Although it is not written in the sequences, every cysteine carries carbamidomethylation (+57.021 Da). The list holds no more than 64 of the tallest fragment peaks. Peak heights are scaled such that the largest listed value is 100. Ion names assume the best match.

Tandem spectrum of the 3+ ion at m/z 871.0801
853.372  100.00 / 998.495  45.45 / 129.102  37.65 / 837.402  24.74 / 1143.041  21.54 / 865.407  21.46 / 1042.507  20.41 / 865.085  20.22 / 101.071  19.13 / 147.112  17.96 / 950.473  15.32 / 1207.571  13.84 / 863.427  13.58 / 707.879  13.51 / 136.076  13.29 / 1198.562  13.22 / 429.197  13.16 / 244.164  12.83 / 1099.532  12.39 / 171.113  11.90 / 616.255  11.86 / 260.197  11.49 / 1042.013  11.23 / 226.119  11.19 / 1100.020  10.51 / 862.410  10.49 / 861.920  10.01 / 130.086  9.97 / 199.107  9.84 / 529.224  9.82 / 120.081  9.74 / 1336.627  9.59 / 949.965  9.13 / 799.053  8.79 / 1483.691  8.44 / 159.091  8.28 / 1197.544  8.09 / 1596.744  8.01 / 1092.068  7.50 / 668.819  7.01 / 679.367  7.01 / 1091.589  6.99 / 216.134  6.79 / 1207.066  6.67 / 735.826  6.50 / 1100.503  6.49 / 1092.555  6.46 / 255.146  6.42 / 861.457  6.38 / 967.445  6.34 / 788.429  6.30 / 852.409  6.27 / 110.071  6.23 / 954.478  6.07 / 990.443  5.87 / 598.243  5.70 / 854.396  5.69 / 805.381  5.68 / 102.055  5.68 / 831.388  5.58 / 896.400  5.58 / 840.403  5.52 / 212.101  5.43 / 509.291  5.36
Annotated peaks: imm(Q) = 101.071, imm(E) = 102.055, y(1)-H2O = 129.102, y(1)-NH3 = 130.086, y(1) = 147.112, imm(W) = 159.091, a(2) = 171.113, b(2) = 199.107, y(2) = 260.197, y(8)^2 = 509.291, b(5) = 529.224, b(6)-H2O = 598.243, b(6) = 616.255, y(11)^2 = 679.367, y(12)^2 = 707.879, y(22)^3 = 837.402, precursor-H2O^3 = 865.085, precursor-NH3^3 = 865.407, y(16)^2 = 949.965, y(16)^2 M+1 = 950.473, b(19)^2 = 990.443, y(17)^2 = 998.495, y(18)^2 = 1042.013, y(18)^2 M+1 = 1042.507, y(19)^2 = 1099.532, y(20)^2 = 1143.041, y(21)-NH3^2 = 1198.562, y(21)^2 = 1207.066, y(21)^2 M+1 = 1207.571
Best hit: TPQSDSPPEEEGPQDTKGVWWIK
P(correct): 99%
Modified residues: none
Formula: C116H171N29O40
Calculated mass: 2610.2238 Da
Bond coverage: 13 of 22
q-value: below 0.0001

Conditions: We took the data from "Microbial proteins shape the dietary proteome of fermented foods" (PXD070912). Recorded for this sample: material: tempeh; extract: SDS lysate, S-Trap tryptic peptides. Digestion of the proteins employed trypsin. Setup: Orbitrap Exploris 480, HCD.